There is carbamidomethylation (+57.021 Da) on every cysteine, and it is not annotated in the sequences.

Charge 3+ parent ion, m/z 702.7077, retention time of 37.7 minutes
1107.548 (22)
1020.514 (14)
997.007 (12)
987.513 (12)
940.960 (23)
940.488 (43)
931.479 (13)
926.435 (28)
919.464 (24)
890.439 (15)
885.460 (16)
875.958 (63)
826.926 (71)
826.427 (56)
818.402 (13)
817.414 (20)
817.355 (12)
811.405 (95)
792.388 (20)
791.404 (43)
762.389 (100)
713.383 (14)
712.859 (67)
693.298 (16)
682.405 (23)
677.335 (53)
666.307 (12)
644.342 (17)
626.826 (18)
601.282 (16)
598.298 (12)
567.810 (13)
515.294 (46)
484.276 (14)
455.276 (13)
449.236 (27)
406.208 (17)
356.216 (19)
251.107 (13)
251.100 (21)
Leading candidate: LLEVQVATGGVIDPQHHHR - 99%
Precursor error: -5.6 ppm
Backbone bonds with an ion: 12 of 18
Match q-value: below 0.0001
Taxon: Homo sapiens
Peaks accounted for:
* 356.216 = b3+
* 406.208 = y6++
* 449.236 = y3+
* 598.298 = y10++
* 626.826 = y11++
* 677.335 = y12++
* 682.405 = b6+
* 712.859 = y13++
* 762.389 = y14++
* 811.405 = y6+
* 817.414 = y15-H2O++
* 826.427 = y15++
* 826.926 = y15++ M+1
* 875.958 = y16++
* 926.435 = y7+
* 931.479 = y17-H2O++
* 940.488 = y17++
* 997.007 = y18++
Probable co-eluting peptide: ILASTQFEPTAAR (2+, m/z 702.88): y5+ 515.294, y7+ 791.404, y8+ 919.464, b9+ 987.513, y9+ 1020.514

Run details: Organism(s): Homo sapiens. The sample: material: esophagogastric junction tissue. Digestion of the proteins employed trypsin. Instrument = autoflex.